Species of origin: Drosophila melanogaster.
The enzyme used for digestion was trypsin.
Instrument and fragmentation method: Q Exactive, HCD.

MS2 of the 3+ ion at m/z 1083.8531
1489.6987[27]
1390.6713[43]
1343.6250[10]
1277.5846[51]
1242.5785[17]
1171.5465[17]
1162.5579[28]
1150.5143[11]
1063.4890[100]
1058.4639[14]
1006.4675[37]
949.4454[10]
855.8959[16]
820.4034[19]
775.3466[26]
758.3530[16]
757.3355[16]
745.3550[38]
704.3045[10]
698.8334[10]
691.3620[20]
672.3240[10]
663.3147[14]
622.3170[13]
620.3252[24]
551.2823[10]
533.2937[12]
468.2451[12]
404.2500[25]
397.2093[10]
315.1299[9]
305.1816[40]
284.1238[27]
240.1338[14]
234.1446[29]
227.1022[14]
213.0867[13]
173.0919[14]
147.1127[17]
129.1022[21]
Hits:
  EKTTDEAPDALATATGSSIIDVGGEEASEVASK | 0.99
Molecular formula: C134H221N35O58
Cleavages seen: 20 of 32
Measured neutral mass: 3248.537 Da
Order not shown by the fragments: E1-E6, P8-A10, A14-I19
Identified fragments: y1-H2O at 129.10; y1 at 147.11; int(AT) at 173.09; int(PD) at 213.09; y2 at 234.14; b2-H2O at 240.13; int(APD) at 284.12; y3 at 305.18; int(PDAL) at 397.21; y4 at 404.25; int(PDALA) at 468.25; y5 at 533.29; y6 at 620.33; b13-H2O++ at 663.31; b13++ at 672.32; y7 at 691.36; b14-H2O++ at 698.83; b6 at 704.30; b7-H2O at 757.34; b7 at 775.35; y8 at 820.40; y9 at 949.45; y10 at 1006.47; b10 at 1058.46; y11 at 1063.49; y12 at 1162.56; b11 at 1171.55; b12 at 1242.58; y13 at 1277.58; b13 at 1343.63; y14 at 1390.67